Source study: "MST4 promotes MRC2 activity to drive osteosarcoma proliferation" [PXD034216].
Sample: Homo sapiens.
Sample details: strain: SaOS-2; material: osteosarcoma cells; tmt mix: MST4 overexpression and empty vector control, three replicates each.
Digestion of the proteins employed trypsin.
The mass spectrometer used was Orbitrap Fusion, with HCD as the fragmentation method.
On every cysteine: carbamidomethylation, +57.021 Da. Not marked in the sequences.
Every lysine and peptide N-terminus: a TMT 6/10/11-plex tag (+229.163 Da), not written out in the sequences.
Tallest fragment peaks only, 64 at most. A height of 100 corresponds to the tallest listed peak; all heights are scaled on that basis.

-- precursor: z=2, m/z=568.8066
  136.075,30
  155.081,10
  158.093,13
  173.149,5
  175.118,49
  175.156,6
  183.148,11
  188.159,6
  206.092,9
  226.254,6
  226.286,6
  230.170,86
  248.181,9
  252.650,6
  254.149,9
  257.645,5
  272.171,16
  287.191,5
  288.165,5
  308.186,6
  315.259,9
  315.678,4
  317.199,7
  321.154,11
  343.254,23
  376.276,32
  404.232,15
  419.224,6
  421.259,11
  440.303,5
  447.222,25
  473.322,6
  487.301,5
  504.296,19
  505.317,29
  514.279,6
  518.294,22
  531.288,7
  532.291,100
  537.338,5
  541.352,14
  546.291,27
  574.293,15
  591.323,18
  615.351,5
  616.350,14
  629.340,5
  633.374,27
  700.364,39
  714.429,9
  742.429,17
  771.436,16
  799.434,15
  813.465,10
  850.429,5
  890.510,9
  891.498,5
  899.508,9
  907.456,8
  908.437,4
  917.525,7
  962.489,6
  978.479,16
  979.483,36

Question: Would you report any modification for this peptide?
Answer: The answer is no.

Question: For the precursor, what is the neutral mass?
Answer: Computed: 1135.599 Da. Method: (m/z − 1.00728) × 2.

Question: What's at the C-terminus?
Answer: The residue is arginine (R).

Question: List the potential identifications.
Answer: GCVPGVYR
Assignment confidence: 95%
Also possible: n/a

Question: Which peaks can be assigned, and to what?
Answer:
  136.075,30 immonium Y
  155.081,10 unassigned
  158.093,13 y1-NH3
  173.149,5 unassigned
  175.118,49 y1
  175.156,6 unassigned
  183.148,11 unassigned
  188.159,6 unassigned
  206.092,9 unassigned
  226.254,6 unassigned
  226.286,6 unassigned
  230.170,86 whole tag
  248.181,9 unassigned
  252.650,6 unassigned
  254.149,9 int. VPG
  257.645,5 unassigned
  272.171,16 unassigned
  287.191,5 b1
  288.165,5 unassigned
  308.186,6 unassigned
  315.259,9 unassigned
  315.678,4 unassigned
  317.199,7 unassigned
  321.154,11 y2-NH3
  343.254,23 unassigned
  376.276,32 unassigned
  404.232,15 unassigned
  419.224,6 a2
  421.259,11 unassigned
  440.303,5 unassigned
  447.222,25 b2
  473.322,6 unassigned
  487.301,5 unassigned
  504.296,19 unassigned
  505.317,29 unassigned
  514.279,6 unassigned
  518.294,22 a3
  531.288,7 unassigned
  532.291,100 unassigned
  537.338,5 unassigned
  541.352,14 unassigned
  546.291,27 b3
  574.293,15 y5-NH3
  591.323,18 y5
  615.351,5 unassigned
  616.350,14 unassigned
  629.340,5 unassigned
  633.374,27 unassigned
  700.364,39 b5
  714.429,9 unassigned
  742.429,17 unassigned
  771.436,16 a6
  799.434,15 b6
  813.465,10 unassigned
  850.429,5 y7
  890.510,9 unassigned
  891.498,5 unassigned
  899.508,9 unassigned
  907.456,8 unassigned
  908.437,4 unassigned
  917.525,7 unassigned
  962.489,6 b7
  978.479,16 unassigned
  979.483,36 unassigned

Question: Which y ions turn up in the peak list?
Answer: y1, y5 and y7.